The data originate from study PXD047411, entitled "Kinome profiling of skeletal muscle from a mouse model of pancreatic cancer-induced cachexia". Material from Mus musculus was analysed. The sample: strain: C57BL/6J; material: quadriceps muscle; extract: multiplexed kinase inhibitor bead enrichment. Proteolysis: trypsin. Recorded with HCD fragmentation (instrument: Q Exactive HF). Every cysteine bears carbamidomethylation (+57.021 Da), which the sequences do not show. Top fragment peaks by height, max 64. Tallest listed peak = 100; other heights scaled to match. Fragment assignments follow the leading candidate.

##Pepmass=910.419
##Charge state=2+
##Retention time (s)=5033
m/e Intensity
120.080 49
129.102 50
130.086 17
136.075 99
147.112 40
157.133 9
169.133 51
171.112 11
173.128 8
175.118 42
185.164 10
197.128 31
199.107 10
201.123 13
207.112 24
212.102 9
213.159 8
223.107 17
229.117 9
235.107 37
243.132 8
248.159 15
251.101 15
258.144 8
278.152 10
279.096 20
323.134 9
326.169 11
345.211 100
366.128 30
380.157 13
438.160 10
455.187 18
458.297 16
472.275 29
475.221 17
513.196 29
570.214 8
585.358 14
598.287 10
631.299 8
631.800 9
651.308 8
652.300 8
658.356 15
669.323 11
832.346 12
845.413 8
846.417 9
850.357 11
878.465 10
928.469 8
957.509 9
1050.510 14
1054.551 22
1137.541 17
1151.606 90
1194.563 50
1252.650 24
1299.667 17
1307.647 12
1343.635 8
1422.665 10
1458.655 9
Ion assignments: 120.080 is Imm-F, 129.102 is y1-H2O, 130.086 is y1-NH3, 136.075 is Imm-Y, 147.112 is y1, 171.112 is int. LG, 199.107 is int. PT, 201.123 is int. DL-CO, 207.112 is a2, 223.107 is int. SY-CO, 229.117 is int. DL, 235.107 is b2, 248.159 is y2, 251.101 is int. SY, 258.144 is int. LGS, 279.096 is int. YD, 345.211 is y3, 366.128 is int. SYD, 380.157 is b3-H2O, 458.297 is y4, 513.196 is b4, 878.465 is y8, 1050.510 is y10, 1137.541 is y11, 1194.563 is y12, 1307.647 is y13, 1422.665 is y14
Peptide: FSYDLGSGDTSTMIPTK [firm]
Elemental formula: C79H122N18O29S
Calculated mass: 1818.8346 Da
Intensity explained: 55%
Cleavages seen: 11 of 16
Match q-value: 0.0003
Protein match: Laminin subunit alpha-2 (Lama2, Q60675)
Position in protein: 2821-2837
Organism: Mus musculus
Observed mass: 1818.823 Da
Specificity: one end was not made by the enzyme